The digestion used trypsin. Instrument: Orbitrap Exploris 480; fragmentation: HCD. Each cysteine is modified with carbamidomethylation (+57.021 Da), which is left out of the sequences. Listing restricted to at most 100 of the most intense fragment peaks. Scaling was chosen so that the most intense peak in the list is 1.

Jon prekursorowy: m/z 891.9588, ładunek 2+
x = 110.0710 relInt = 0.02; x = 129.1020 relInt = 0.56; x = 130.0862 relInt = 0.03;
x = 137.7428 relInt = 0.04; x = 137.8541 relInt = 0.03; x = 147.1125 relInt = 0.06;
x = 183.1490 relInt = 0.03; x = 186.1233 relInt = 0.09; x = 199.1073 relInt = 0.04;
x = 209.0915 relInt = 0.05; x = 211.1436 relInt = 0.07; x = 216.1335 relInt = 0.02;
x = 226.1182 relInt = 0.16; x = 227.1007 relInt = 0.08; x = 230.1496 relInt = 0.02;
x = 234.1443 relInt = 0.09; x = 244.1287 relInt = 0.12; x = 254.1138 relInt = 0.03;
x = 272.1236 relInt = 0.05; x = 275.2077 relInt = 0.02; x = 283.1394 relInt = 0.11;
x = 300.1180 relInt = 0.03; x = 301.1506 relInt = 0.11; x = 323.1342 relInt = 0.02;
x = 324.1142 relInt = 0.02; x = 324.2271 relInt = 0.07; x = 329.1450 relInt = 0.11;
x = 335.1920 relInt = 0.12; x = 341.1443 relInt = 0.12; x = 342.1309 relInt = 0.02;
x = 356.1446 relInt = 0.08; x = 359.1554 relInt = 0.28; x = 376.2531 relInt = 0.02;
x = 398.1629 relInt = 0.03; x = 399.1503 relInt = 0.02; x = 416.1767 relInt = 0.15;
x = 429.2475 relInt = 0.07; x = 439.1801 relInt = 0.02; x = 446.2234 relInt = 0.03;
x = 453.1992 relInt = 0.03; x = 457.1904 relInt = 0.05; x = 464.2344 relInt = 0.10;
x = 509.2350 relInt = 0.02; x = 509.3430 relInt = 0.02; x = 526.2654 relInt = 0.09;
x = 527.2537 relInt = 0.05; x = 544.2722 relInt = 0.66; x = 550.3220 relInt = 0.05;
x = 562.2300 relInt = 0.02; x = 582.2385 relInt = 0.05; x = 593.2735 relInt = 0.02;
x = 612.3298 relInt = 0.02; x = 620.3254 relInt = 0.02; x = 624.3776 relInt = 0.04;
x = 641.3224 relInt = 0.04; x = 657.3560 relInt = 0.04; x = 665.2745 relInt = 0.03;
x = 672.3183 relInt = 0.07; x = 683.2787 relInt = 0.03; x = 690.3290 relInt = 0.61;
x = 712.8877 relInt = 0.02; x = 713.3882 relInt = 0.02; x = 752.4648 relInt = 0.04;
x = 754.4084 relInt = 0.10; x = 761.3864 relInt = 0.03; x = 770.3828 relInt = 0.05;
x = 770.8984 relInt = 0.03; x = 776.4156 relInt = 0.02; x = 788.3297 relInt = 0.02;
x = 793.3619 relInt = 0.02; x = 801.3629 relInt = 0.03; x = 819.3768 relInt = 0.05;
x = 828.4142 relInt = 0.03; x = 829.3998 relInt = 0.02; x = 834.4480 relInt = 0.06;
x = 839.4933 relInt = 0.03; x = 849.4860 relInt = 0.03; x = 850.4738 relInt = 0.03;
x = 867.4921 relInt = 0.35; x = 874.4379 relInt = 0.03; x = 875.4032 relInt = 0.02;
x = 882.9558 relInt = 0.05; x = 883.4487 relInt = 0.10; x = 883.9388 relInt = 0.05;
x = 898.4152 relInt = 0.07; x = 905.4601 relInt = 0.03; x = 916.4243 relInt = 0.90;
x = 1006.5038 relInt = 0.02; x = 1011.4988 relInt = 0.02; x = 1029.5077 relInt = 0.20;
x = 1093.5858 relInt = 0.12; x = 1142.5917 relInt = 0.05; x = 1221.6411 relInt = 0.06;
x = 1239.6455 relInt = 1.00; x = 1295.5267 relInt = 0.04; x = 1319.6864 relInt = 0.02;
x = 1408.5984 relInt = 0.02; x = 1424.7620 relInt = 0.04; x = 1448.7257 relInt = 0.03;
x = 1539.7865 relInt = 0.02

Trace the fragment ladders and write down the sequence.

Precursor neutral mass is 1781.903 Da (m/z 891.9588, charge state 2+).

The y series is read from the C-terminus and starts from water plus a proton (19.018):
y1 147.1125: +128.0947 = K
y2 234.1443: +87.0318 = S
y3 335.1920: +101.0477 = T
y4 464.2344: +129.0424 = E
y5 593.2735: +129.0391 = E
y6 690.3290: +97.0555 = P
y7 819.3768: +129.0478 = E
y8 916.4243: +97.0475 = P
y9 1029.5077: +113.0834 = L/I
y10 1142.5917: +113.0840 = L/I
y11 1239.6455: +97.0538 = P
y13 1424.7620: +185.1165 = a gap, perhaps G + K
y14 1539.7865: +115.0245 = D
From the end of the y ladder to the whole peptide (MH+): 243.12 = a gap, perhaps D + K, or R + S

b ladder, starting at 1.007 for a proton, read from the N-terminus:
b2 244.1287: +243.1214 = a gap, perhaps D + K, or R + S
b3 359.1554: +115.0267 = D
b4 416.1767: +57.0213 = G
b5 544.2722: +128.0955 = K
b6 641.3224: +97.0502 = P
b7 754.4084: +113.0860 = L/I
b8 867.4921: +113.0837 = L/I
b10 1093.5858: +226.0937 = a gap, perhaps E + P
b12 1319.6864: +226.1006 = a gap, perhaps E + P
b13 1448.7257: +129.0393 = E
Step from the last b ion to MH+ less water: 316.17 = a gap, not read here

Result: [gap 243.1214]DGKPLLPEPEETSK, incomplete where a mass is shown. Mass does not tell L from I, so L stands for either.

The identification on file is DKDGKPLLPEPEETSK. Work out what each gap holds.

243.1214 = DK (calculated 243.122)
Its calculated mass is 1781.905 Da, and the precursor gives 1781.903.

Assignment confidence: 0.99
Annotated peaks:
* 129.1020 = y1-H2O
* 130.0862 = y1-NH3
* 147.1125 = y1
* 183.1490 = int PL-CO
* 186.1233 = int GK
* 211.1436 = int PL
* 216.1335 = a2
* 226.1182 = b2-H2O
* 227.1007 = b2-NH3
* 234.1443 = y2
* 244.1287 = b2
* 301.1506 = int KDG
* 324.2271 = int PLL
* 335.1920 = y3
* 341.1443 = b3-H2O
* 342.1309 = b3-NH3
* 356.1446 = int EPE
* 359.1554 = b3
* 398.1629 = b4-H2O
* 399.1503 = b4-NH3
* 416.1767 = b4
* 429.2475 = int KDGK
* 446.2234 = y4-H2O
* 453.1992 = int PEPE
* 457.1904 = int PEET
* 464.2344 = y4
* 526.2654 = b5-H2O
* 544.2722 = b5
* 550.3220 = int PLLPE
* 582.2385 = int PEPEE
* 593.2735 = y5
* 620.3254 = y11++
* 641.3224 = b6
* 672.3183 = y6-H2O
* 690.3290 = y6
* 712.8877 = y13++
* 713.3882 = y13++ M+1
* 754.4084 = b7
* 761.3864 = y14-H2O++
* 801.3629 = y7-H2O
* 819.3768 = y7
* 834.4480 = y15++
* 839.4933 = a8
* 849.4860 = b8-H2O
* 867.4921 = b8
* 882.9558 = p-H2O++
* 883.4487 = p-NH3++
* 898.4152 = y8-H2O
* 916.4243 = y8
* 1011.4988 = y9-H2O
* 1029.5077 = y9
* 1093.5858 = b10
* 1142.5917 = y10
* 1221.6411 = y11-H2O
* 1239.6455 = y11
* 1319.6864 = b12
* 1424.7620 = y13
* 1448.7257 = b13
* 1539.7865 = y14